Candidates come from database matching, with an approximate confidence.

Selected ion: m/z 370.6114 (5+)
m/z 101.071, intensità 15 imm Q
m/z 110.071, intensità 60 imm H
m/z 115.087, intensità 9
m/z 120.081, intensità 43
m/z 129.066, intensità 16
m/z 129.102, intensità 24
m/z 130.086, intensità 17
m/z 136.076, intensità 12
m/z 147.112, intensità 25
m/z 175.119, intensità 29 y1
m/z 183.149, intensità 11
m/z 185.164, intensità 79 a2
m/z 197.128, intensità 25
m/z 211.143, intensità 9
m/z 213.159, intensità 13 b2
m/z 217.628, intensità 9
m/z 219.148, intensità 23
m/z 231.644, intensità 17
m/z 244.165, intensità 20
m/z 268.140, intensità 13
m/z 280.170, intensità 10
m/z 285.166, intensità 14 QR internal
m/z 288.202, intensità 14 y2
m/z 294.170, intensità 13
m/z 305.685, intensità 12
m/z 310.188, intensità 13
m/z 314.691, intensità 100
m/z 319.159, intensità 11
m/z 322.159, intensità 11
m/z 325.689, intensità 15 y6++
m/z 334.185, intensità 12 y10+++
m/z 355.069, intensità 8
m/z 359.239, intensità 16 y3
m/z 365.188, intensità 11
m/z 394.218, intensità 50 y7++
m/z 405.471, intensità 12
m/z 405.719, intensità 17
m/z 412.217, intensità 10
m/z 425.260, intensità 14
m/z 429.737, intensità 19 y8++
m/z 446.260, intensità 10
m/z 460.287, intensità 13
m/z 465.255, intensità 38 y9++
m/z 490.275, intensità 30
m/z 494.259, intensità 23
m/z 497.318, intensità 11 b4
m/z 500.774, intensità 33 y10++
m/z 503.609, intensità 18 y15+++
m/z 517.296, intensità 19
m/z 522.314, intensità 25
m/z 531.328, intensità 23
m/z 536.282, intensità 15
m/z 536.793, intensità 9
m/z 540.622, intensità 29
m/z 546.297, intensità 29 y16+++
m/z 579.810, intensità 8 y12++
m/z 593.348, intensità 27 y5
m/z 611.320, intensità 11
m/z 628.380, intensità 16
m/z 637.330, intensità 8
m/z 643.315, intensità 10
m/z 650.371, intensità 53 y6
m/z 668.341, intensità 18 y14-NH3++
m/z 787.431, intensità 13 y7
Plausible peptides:
- LVQRPPSAAAAHGPHALR	near certain, 99%
Formula: C81H133N29O21 | Monoisotopic mass: 1848.0231 Da | Precursor error: -1.3 ppm | Taxon: Homo sapiens | Observed mass: 1848.021 Da | Residues whose order the peaks leave open: L1-V2, S7-A8, P14-H15

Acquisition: The material is from Homo sapiens. Recorded for this sample: material: primary fallopian tube epithelial cells. The proteins underwent trypsin digestion. Which fragmentation method? HCD.